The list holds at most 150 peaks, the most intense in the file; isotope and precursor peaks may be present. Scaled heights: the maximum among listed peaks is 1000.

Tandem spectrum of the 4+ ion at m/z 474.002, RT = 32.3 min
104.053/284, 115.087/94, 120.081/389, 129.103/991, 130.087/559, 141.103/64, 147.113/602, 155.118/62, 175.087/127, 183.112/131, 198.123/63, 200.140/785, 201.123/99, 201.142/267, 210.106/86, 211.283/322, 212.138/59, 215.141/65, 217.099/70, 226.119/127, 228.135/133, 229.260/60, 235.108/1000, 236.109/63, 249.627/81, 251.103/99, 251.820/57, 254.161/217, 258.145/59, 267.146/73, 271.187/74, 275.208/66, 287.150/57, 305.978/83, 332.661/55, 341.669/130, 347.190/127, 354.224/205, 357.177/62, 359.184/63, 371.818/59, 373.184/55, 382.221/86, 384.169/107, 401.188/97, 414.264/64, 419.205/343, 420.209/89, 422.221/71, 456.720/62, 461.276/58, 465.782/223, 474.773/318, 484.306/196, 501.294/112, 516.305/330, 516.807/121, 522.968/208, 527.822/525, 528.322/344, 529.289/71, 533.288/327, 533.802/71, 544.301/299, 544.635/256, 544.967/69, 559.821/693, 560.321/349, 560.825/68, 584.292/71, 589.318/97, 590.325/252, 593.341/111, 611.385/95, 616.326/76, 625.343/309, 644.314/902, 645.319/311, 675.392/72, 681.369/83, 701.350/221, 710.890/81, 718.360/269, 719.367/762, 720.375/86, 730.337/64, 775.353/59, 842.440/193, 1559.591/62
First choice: DFRPQMSTVRPGVM(+15.99)KK
How sure: very high
PTMs: oxidation on M14; Elemental formula: C81H137N25O23S2; Theoretical neutral mass: 1891.9761 Da; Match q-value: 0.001; From protein: Electron transfer flavoprotein subunit alpha (etfA3, Q18AQ5); Residues: 151-166; Protein's organism: Clostridioides difficile; Precursor neutral mass: 1891.979 Da; Residues whose order the peaks leave open: D1-F2, P4-Q5, V9-R10, P11-M14
Fragment matches: imm. M at 104.053, imm. F at 120.081, y1-18 at 129.103, y1-17 at 130.087, y1 at 147.113, int TV-18 at 183.112, int PQ-28 at 198.123, int TV at 201.123, b3^2 at 210.106, int PQ at 226.119, a2 at 235.108, a2 13C at 236.109, b4-18^2 at 249.627, int RP at 254.161, y2 at 275.208, int RPQ at 382.221, int PGVM(+15.99) at 401.188, b3 at 419.205, b3 13C at 420.209, y8^2 at 465.782, y9-64^2 at 484.306, y9^2 at 516.305, y9^2 13C at 516.807, y10-64^2 at 527.822, y10-64^2 13C at 528.322, int FRPQ at 529.289, y14^3 at 544.301, y14^3 13C at 544.635, y14^3 13C2 at 544.967, y10^2 at 559.821, y10^2 13C at 560.321, y10^2 13C2 at 560.825, y11-64^2 at 593.341, y6-64 at 611.385, y11^2 at 625.343, b5 at 644.314, b5 13C at 645.319, y6 at 675.392, b6 at 775.353

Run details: The material is from Clostridioides difficile 630. Conditions of this sample: strain: 630; material: spores; extract: total spore proteins, urea 8 M. Proteolytic enzyme: trypsin. Acquisition details: instrument Q Exactive HF, fragmentation HCD.